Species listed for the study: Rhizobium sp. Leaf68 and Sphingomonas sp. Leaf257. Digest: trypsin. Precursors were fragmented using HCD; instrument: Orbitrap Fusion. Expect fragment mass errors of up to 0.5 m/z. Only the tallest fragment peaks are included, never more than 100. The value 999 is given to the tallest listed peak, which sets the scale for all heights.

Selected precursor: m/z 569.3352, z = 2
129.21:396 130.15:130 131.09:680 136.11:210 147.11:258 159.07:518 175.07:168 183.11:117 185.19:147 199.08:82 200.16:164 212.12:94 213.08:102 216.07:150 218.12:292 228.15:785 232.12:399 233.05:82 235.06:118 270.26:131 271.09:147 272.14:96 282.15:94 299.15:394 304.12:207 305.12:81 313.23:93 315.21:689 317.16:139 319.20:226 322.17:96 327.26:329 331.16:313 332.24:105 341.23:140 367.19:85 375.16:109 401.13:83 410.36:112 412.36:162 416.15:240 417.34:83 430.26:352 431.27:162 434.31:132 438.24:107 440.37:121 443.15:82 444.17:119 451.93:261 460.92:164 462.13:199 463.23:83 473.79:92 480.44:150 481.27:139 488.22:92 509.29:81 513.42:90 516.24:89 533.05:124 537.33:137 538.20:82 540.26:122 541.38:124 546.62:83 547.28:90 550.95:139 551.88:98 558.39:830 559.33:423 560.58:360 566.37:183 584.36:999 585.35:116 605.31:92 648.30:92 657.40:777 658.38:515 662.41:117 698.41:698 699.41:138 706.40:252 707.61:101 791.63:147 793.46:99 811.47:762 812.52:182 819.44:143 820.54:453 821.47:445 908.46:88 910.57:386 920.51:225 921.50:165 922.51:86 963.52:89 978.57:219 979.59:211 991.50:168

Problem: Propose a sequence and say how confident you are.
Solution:
1. AGVVLNPATPAK - 0.99

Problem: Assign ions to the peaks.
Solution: 129.21 (b2 or y1-H2O) | 147.11 (y1) | 200.16 (a3 or y2-H2O) | 218.12 (y2) | 228.15 (b3) | 315.21 (y3) | 327.26 (b4) | 416.15 (y4) | 417.34 (y4 M+1) | 440.37 (b5) | 537.33 (b6-NH3) | 566.37 (y6-H2O) | 584.36 (y6) | 585.35 (y6 M+1) | 698.41 (y7) | 699.41 (y7 M+1) | 793.46 (y8-H2O) | 811.47 (y8) | 812.52 (y8 M+1) | 910.57 (y9) | 920.51 (b10) | 921.50 (b10 M+1) | 991.50 (b11)

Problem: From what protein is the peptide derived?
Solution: Ribulose-phosphate 3-epimerase (rpe, A0A147HTB2, Sphingomonas sanguinis), residues 112 to 123.